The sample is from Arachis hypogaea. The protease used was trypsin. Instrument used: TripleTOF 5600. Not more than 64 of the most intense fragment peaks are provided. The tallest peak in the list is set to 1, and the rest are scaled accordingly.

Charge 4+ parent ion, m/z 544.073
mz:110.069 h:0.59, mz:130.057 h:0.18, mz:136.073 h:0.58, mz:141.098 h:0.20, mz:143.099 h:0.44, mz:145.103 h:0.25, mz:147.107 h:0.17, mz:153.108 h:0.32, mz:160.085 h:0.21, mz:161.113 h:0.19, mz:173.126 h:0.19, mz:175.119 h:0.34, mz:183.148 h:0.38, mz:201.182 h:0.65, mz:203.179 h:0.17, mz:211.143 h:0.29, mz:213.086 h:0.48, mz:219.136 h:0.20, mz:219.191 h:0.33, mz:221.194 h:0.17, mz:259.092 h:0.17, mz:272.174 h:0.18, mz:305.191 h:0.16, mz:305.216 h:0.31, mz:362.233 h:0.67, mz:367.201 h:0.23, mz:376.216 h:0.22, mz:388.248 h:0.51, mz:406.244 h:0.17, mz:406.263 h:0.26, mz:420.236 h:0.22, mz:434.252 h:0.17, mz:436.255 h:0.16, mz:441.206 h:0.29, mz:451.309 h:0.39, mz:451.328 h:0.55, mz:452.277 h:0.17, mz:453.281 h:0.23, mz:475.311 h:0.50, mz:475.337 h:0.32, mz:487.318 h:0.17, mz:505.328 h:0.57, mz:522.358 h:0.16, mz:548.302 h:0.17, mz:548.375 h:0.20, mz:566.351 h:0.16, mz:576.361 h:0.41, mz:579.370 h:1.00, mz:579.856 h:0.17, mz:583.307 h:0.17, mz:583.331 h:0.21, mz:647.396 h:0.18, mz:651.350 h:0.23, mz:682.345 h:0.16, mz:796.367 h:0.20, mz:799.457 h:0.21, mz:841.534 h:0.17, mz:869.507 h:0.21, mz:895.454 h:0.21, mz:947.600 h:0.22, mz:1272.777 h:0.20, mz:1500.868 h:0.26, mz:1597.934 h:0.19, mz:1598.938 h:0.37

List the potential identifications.
(+304.21)-TVAPDIDPLVALVHRPR (0.99)

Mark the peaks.
Imm-H = 110.069, y1 = 175.119, y2 = 272.174, whole tag = 305.216, b1 = 406.263, b2-H2O = 487.318, b2 = 505.328, y4-NH3 = 548.302, a3 = 548.375, b3 = 576.361, y10^2 = 579.370, y14^2 = 799.457, y8 = 947.600, y11 = 1272.777, y13 = 1500.868, y14 = 1597.934

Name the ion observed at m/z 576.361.
The annotation at m/z 576.361 is b3, which stands for the first 3 residues (TVA), charge 1+.